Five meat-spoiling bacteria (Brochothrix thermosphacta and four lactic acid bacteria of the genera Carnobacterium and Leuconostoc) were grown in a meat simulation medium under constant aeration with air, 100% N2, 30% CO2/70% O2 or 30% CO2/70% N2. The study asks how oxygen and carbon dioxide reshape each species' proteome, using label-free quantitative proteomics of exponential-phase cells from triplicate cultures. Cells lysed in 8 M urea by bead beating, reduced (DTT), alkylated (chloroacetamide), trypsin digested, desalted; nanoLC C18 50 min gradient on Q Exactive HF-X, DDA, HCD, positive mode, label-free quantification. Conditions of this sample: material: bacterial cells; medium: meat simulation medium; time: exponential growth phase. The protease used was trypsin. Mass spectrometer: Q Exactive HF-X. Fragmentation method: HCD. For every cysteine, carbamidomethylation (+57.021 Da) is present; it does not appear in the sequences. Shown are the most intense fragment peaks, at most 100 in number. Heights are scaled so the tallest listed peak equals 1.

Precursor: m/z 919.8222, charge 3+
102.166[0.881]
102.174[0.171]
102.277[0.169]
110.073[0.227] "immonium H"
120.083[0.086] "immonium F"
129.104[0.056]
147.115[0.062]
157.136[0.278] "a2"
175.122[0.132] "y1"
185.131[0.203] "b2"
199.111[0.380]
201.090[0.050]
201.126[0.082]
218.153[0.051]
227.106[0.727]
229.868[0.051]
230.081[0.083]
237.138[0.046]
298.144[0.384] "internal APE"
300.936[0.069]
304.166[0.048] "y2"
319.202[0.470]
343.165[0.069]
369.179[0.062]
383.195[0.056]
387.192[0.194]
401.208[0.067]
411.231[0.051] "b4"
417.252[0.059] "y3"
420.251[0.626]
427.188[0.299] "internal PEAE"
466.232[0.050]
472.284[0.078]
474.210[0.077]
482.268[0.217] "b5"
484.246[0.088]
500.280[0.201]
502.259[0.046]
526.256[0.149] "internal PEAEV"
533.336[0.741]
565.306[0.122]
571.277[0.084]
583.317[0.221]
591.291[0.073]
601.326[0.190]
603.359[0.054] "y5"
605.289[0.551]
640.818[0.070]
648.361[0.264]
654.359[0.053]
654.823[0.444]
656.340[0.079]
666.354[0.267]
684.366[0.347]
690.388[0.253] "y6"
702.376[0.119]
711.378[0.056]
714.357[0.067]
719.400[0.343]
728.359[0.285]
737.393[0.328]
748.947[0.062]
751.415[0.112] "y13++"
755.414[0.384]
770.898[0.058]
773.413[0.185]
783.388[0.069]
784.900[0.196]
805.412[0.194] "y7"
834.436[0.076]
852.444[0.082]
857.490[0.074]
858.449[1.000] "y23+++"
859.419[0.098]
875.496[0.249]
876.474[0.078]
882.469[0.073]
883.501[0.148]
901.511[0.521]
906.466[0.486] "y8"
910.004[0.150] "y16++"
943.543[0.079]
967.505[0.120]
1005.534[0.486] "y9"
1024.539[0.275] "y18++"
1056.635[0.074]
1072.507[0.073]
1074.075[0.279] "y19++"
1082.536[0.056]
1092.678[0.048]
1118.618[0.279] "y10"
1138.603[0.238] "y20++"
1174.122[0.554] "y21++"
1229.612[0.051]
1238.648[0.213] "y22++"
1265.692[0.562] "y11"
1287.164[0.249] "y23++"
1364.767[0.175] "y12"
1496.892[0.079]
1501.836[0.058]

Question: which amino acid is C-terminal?
Arginine [R].

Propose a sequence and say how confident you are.
LAPEAEVNDGLFHVFIVTDSSVIER
Reliability: secure
Apparently also in the isolation window: NDIPLMVLGNGSNLIIR (2+, m/z 920.02): b2 230.08, b3 343.17, y9 943.54, y10 1056.64, y14 1496.89